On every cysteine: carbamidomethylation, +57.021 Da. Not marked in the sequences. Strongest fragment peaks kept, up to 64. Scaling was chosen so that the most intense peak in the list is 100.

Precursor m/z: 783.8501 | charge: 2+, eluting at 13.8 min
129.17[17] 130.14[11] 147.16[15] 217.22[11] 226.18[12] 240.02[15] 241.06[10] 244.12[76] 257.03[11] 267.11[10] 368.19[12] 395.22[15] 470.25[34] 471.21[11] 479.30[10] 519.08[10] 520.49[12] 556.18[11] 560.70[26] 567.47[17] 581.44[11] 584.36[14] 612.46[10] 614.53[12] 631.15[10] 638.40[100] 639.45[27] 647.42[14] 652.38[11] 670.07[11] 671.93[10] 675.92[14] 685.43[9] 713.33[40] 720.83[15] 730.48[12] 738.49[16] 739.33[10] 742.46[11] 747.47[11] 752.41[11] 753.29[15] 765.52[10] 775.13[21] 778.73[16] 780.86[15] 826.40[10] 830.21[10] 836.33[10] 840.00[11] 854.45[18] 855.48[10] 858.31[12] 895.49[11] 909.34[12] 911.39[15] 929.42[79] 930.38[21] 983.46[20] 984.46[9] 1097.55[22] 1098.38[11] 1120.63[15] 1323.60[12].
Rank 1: SETEHETDPAPEPK (99%)
PTMs: none | Formula: C65H99N17O28 | Monoisotopic mass: 1565.6845 Da | Precursor error: +0.7 ppm | Intensity explained: 59% | Cleavages seen: 9 of 13 | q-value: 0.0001
Peak labels:
mz,ion
129.17,y1-H2O
147.16,y1
217.22,b2
226.18,y2-H2O
244.12,y2
470.25,y4
471.21,y4+i
556.18,a5
584.36,b5
638.40,y6
639.45,y6+i
675.92,y12^2
685.43,a6
713.33,b6
753.29,y7
775.13,precursor-H2O^2
854.45,y8
855.48,y8+i
911.39,b8-H2O
929.42,b8
930.38,b8+i
983.46,y9
984.46,y9+i
1097.55,b10
1098.38,b10+i
1120.63,y10
1323.60,b12

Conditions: Sample organism: Methylorubrum extorquens PA1. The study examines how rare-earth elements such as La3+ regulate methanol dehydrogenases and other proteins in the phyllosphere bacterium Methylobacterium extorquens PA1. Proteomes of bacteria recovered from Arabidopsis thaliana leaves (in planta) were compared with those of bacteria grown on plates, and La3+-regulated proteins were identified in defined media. Recorded for this sample: strain: PA1; material: bacterial cells; setting: in planta (Arabidopsis thaliana phyllosphere). Peptides were produced with trypsin as the protease. Note that the data were acquired on Orbitrap Fusion with HCD fragmentation. The fragment scans are low resolution (about ±0.5 m/z).